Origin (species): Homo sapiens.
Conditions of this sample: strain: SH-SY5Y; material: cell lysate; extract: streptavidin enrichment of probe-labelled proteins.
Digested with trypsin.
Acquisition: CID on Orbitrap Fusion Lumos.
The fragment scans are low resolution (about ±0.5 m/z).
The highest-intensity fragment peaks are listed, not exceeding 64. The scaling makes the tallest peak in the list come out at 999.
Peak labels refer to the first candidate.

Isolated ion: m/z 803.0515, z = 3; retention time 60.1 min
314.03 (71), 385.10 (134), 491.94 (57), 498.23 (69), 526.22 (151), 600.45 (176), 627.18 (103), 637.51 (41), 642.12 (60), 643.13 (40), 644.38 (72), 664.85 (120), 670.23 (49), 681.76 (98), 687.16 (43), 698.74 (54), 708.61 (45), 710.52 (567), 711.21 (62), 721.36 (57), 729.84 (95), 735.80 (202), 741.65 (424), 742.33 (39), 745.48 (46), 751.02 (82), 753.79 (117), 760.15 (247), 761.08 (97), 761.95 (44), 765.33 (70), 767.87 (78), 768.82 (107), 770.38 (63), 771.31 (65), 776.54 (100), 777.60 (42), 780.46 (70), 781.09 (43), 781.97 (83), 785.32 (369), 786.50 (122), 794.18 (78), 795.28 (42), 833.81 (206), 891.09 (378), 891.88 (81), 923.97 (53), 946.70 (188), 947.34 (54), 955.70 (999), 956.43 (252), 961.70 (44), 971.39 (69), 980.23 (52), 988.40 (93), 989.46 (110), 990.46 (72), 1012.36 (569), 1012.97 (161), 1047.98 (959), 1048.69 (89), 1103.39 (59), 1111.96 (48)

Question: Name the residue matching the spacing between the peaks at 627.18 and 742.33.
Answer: Gap of 115.15 observed, consistent with residue mass 115.03 for aspartate (D).

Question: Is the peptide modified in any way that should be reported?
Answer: Yep: oxidation on M8 and a TMT 6/10/11-plex tag on K19.

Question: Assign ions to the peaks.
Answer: 770.38 y_4; 600.45 y_8++; 681.76 y_9++; 710.52 y_10++; 833.81 y_12++; 891.09 y_13++; 955.70 y_14++; 1012.36 y_15++; 1047.98 y_16++; 741.65 y_17+++; 314.03 b_3; 385.10 b_4; 498.23 b_5; 627.18 b_6; 742.33 b_7; 988.40 b_9; 768.82 b_14++; 751.02 y_11-H2O++; 760.15 y_11++ or b_14-H2O++

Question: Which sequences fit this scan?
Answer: NAQAIEDM(ox)VGYAQETQHEK(tmt)
Est. probability: 0.99
Lower-ranked matches: none in contention